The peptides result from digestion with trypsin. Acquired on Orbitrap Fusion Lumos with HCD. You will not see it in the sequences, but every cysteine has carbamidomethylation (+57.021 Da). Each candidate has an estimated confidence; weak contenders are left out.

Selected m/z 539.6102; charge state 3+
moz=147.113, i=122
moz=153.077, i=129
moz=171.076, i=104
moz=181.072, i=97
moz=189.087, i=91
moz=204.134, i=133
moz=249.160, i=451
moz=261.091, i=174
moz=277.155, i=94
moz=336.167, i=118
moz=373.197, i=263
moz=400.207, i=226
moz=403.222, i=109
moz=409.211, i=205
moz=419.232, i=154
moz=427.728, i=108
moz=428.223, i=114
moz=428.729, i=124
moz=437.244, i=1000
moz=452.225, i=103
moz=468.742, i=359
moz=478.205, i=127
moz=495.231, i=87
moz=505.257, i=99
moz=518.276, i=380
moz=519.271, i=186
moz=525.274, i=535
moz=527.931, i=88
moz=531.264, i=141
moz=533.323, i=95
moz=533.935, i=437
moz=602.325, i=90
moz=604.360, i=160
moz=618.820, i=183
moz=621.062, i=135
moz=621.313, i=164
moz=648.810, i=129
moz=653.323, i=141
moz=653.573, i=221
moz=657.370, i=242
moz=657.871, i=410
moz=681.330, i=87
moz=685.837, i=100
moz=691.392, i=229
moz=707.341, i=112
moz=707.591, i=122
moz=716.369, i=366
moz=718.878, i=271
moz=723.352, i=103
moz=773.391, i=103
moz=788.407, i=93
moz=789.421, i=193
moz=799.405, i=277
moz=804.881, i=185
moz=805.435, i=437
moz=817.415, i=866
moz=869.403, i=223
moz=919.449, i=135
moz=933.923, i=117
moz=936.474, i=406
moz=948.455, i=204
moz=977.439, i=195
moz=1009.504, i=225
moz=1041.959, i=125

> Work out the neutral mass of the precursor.
1615.809 Da, from (m/z − 1.00728) × 3.

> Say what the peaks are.
147.11: y1, 204.13: y2, 419.23: y7^2+, 1009.50: y9, 505.26: y9^2+, 618.82: y11^2+, 718.88: y13^2+, 181.07: b1, 495.23: b4, 707.34: b12^2+, 657.37: y6-NH3, 478.21: b4-NH3, 648.81: b11-H2O^2+, 153.08: a1, 533.94: precursor-NH3^3+

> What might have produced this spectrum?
{"(+43.01)-HSLNIGDYNRTVGK": 0.90}

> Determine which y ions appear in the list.
y1, y2, y7, y9, y11 and y13.

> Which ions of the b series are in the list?
b1, b4 and b12.

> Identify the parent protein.
Trinucleotide repeat-containing gene 6A protein (TNRC6A, Q8NDV7, Homo sapiens), residues 1244 to 1257 (other genes whose proteins hold it: 1).

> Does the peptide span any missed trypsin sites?
n = 1; after R10.